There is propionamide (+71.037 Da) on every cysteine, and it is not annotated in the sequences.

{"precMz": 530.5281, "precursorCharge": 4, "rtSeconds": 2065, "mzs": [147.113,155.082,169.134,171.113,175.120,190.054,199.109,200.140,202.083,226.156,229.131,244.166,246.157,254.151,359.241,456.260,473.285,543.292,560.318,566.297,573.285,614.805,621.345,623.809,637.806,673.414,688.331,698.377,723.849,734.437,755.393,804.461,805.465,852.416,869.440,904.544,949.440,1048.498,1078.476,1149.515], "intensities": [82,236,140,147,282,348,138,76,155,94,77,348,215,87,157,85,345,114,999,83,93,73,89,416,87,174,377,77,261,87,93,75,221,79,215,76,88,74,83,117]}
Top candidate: TPVKDRFSAEDEALSNIAR - 99%
Mods: none | Chemical formula: C90H147N27O32 | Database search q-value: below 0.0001 | Measured neutral mass: 2118.083 Da
Marked peaks: 560.318 is y5, 623.809 is b11(2+), 688.331 is b12(2+), 473.285 is y4, 175.120 is y1, 723.849 is b13(2+), 246.157 is y2, 359.241 is y3, 202.083 is SN internal, 171.113 is a2, 199.109 is b2, 543.292 is y5-NH3, 456.260 is y4-NH3, 566.297 is b10(2+), 229.131 is y2-NH3, 614.805 is b11-H2O(2+)

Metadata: The sample material stems from Homo sapiens. Recorded for this sample: material: primary hepatic stellate cells; treatment: recombinant His-tagged TSG-6; time: 2 h; extract: anti-His tag co-immunoprecipitation. Proteolysis: trypsin. Acquisition details: instrument Orbitrap Fusion, fragmentation HCD.